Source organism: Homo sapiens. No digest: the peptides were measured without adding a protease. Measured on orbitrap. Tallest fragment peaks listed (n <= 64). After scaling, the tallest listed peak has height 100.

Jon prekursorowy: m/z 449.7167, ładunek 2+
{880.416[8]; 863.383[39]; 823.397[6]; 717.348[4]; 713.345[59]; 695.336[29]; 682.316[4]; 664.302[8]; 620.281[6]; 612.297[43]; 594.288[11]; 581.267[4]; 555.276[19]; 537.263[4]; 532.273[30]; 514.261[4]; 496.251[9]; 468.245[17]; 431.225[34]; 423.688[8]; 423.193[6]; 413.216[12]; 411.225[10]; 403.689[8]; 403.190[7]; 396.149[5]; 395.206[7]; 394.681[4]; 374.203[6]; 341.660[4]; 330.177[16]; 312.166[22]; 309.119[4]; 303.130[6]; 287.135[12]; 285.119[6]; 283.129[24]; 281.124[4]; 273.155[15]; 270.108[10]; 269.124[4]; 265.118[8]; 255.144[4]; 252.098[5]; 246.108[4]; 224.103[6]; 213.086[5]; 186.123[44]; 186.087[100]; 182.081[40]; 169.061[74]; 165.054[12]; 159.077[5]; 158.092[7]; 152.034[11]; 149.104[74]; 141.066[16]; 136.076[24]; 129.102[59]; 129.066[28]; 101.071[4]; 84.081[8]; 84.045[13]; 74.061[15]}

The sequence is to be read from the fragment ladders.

The precursor's neutral mass is 897.419 Da, given m/z 449.7167 and charge 2+.

The y series is read from the C-terminus and starts from water plus a proton (19.018):
y1 182.081: +163.063 = Y
y2 283.129: +101.048 = T
y3 411.225: +128.096 = K
y4 468.245: +57.020 = G
y5 555.276: +87.031 = S
y6 612.297: +57.021 = G
y7 713.345: +101.048 = T
Taking the last y ion from MH+ leaves 185.08 = possibly A + N, or G + Q (order not shown)

b ladder, read from the N-terminal end, beginning with a proton (1.007):
b2 186.087: +185.080 = possibly A + N, or G + Q (order not shown)
b3 287.135: +101.048 = T
b? 717.348: +430.213 = unidentified residues
The gap from the last b ion to the whole peptide (MH+, less water) is 163.07, which corresponds to Y

These steps get as far as <gap 185.080>TGSGKTY, leaving the gaps open.

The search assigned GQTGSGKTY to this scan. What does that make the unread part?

Gap 185.080 -> GQ (185.080)
Peptide mass: 897.419 Da (calculated).

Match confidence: 0.99
Fragment assignments: 182.081 is y1, 283.129 is y2, 411.225 is y3, 468.245 is y4, 555.276 is y5, 612.297 is y6, 713.345 is y7, 186.087 is b2, 287.135 is b3, 717.348 is b8, 265.118 is y2-18, 537.263 is y5-18, 594.288 is y6-18, 695.336 is y7-18, 823.397 is y8-18, 169.061 is b2-17, 269.124 is b3-18, 270.108 is b3-17, 158.092 is a2, 141.066 is int(TG-18), 159.077 is int(TG), 186.123 is int(GK), 246.108 is int(TGS), 255.144 is int(SGK-18), 273.155 is int(SGK), 303.130 is int(TGSG), 330.177 is int(GSGK), 374.203 is int(SGKT), 74.061 is imm T, 84.045 is imm Q-17, 84.081 is imm K-17, 101.071 is imm Q, 136.076 is imm Y